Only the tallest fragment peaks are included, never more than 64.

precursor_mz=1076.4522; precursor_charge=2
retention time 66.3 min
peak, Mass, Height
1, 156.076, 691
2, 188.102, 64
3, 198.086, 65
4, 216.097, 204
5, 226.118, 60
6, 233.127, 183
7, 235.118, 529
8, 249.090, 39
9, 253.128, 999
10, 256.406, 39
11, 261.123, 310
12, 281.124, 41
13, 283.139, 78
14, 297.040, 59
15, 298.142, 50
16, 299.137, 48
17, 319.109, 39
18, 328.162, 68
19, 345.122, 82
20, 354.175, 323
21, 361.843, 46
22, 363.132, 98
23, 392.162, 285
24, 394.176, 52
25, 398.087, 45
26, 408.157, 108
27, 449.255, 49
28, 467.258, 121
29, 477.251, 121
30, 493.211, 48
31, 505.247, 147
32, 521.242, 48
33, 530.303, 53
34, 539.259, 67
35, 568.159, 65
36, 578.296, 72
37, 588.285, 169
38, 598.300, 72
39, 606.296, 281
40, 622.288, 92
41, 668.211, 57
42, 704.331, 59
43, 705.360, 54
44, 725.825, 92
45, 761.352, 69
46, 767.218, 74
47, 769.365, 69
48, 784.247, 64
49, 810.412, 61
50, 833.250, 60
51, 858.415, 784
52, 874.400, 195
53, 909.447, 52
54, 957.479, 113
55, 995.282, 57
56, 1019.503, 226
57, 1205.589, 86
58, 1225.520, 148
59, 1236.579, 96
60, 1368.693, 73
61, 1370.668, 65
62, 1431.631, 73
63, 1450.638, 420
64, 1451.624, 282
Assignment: NTM[+15.9949]C[+45.9877]TGNYTFVPYMITPH, fairly confident
Protein match: mitogen-activated protein kinase kinase kinase (MAP3K5, A0A8C0M897)
Residues: 195-212
Protein's organism: Canis lupus
Precursor neutral mass: 2150.890 Da
Peaks accounted for:
- 156.076: y1
- 188.102: a2
- 198.086: b2-H2O
- 216.097: b2
- 233.127: PY-CO internal
- 235.118: y2-H2O
- 249.090: TM[+15.9949] internal
- 253.128: y2
- 261.123: PY internal
- 297.040: M[+15.9949]C[+45.9877] internal
- 345.122: b3-H2O
- 354.175: y3
- 363.132: b3
- 392.162: PYM internal
- 398.087: TM[+15.9949]C[+45.9877] internal
- 449.255: y4-H2O
- 467.258: y4
- 505.247: PYMI internal
- 598.300: y5
- 606.296: PYMIT internal
- 761.352: y6
- 767.218: b7-NH3
- 784.247: b7
- 858.415: y7
- 957.479: y8
- 1205.589: y10

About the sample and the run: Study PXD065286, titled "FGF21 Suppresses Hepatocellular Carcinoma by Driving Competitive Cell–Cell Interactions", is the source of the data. The sample was obtained from Canis lupus familiaris. Experimental condition: strain: MDCK; material: cells; genotype: FLAG-tagged ASK1 stable expression with tetracycline-inducible Scrib shRNA; extract: biotin switch, anti-FLAG immunoprecipitation of ASK1, trypsin digest. Digestion: trypsin. Instrument for these spectra: Q Exactive.